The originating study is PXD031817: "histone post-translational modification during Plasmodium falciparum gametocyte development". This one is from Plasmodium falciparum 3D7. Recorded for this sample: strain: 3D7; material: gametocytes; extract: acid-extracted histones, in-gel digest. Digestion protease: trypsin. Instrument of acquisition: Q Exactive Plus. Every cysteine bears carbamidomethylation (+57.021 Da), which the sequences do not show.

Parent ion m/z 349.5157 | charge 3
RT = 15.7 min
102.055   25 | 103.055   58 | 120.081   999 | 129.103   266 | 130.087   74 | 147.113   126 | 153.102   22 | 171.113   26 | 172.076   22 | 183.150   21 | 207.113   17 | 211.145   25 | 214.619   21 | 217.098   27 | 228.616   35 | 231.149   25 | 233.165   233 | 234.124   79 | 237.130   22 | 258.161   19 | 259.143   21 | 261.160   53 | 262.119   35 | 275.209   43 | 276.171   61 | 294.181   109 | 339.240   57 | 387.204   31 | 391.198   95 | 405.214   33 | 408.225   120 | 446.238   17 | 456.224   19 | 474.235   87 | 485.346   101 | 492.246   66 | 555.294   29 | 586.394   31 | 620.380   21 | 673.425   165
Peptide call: KFESFNFK
Probability: 0.99
Formula: C51H71N11O13; Monoisotopic mass: 1045.5233 Da; Mass error: +1.9 ppm; Matched intensity: 68%; Backbone bonds with an ion: 6 of 7; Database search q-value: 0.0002; Measured neutral mass: 1045.525 Da; Order not shown by the fragments: K1-F2
Peak annotations:
ion	m/z
immonium E	102.055
immonium F	120.081
y1-H2O	129.103
y1-NH3	130.087
y1	147.113
int(FN-CO)	234.124
b2-H2O	258.161
b2-NH3	259.143
int(FN)	262.119
b2	276.171
y2	294.181
b3-H2O	387.204
y3-NH3	391.198
b3	405.214
y3	408.225
b4-H2O	474.235
b4	492.246
y4	555.294